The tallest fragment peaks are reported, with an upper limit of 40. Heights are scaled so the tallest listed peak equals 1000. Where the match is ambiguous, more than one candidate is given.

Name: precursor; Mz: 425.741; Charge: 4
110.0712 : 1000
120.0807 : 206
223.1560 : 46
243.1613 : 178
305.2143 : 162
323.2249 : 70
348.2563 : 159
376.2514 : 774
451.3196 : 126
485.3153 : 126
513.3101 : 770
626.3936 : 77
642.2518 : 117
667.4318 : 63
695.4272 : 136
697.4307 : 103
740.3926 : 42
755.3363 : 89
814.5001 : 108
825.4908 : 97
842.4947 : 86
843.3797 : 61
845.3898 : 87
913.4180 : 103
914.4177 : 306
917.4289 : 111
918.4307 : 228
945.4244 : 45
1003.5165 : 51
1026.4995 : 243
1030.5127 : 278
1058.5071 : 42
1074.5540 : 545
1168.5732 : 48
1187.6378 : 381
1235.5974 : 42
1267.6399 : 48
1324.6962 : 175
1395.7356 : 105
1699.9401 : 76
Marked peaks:
* 451.3196 = y1 +K[TMTpro]
* 1003.5165 = y5
* 1074.5540 = y6 +A
* 1187.6378 = y7 +I
* 1324.6962 = y8 +H
* 376.2514 = b1 +[TMTpro]-A
* 513.3101 = b2 +H
* 626.3936 = b3 +I
* 697.4307 = b4 +A
* 825.4908 = b5 +Q
* 348.2563 = a1
* 485.3153 = a2
* 1699.9401 = parent
* 110.0712 = imm. H
* 305.2143 = whole tag
Likeliest peptide: [TMTpro]-AHIAQLC[Carbamidomethyl]EK[TMTpro] plus a sodium ion in place of a proton (+21.982 Da), site not determined
How sure: 0.90
Alternative assignments: n/a
Protein: Clathrin heavy chain 1 (Cltc, P11442); Protein positions: 611-619; Protein's organism: Rattus norvegicus; Precursor neutral mass: 1698.935 Da

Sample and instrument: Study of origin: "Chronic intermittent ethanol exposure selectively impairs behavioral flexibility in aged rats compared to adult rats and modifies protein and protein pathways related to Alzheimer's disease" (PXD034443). Species of origin: Rattus norvegicus. Recorded for this sample: material: hippocampus; time: aged (70 weeks old at start); tmt mix: ethanol gavage and water gavage rats; fraction: 7. Digestion: trypsin. Analysis was carried out on Q Exactive HF.